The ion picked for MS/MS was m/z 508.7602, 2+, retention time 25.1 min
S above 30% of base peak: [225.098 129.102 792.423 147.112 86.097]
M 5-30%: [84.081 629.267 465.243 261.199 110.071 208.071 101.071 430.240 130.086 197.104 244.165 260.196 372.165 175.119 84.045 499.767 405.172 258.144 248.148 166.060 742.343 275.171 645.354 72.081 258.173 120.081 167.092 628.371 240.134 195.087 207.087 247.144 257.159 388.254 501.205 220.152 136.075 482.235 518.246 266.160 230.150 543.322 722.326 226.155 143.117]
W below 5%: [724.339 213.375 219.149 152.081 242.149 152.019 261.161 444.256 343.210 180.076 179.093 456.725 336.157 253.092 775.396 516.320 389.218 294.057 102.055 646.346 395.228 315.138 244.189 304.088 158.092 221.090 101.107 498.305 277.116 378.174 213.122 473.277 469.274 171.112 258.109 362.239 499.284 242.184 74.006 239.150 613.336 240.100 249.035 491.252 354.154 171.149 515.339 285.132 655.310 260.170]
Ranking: {"SHFEQLQK": "99%"}
Elemental formula: C45H69N13O14; Backbone bonds with an ion: 7 of 7; Precursor neutral mass: 1015.506 Da
Peak assignments: b2 = 225.098, y1-H2O = 129.102, y6 = 792.423, y1 = 147.112, imm(L/I) = 86.097, imm(K-NH3) = 84.081, b5 = 629.267, y7^2+ = 465.243, imm(H) = 110.071, imm(Q) = 101.071, y1-NH3 = 130.086, a2 = 197.104, b3 = 372.165, imm(E-H2O) = 84.045, internal FEQ = 405.172, y2-NH3 = 258.144, b6 = 742.343, y2 = 275.171, y5 = 645.354, imm(F) = 120.081, b2-H2O = 207.087, y2-H2O = 257.159, y3 = 388.254, b4 = 501.205, b6-H2O = 724.339, internal QL = 242.149, y6-NH3 = 775.396, imm(E) = 102.055, b5^2+ = 315.138, imm(K) = 101.107, y4-H2O = 498.305, internal FE = 277.116, internal EQ = 258.109, y4-NH3 = 499.284, b3-H2O = 354.154, internal HF = 285.132

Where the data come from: The sample analysed here came from Maribacter sp. MAR_2009_72. Sample details: strain: MAR_2009_72 (DSM 29384); material: cells; medium: HaHa_100V with 0.3 g/L casamino acids; treatment: galactose; dose: 2 g/L; time: harvest at OD600 0.25. Peptides were generated by digestion with trypsin. Tandem mass spectra were obtained on Q Exactive HF by means of HCD fragmentation.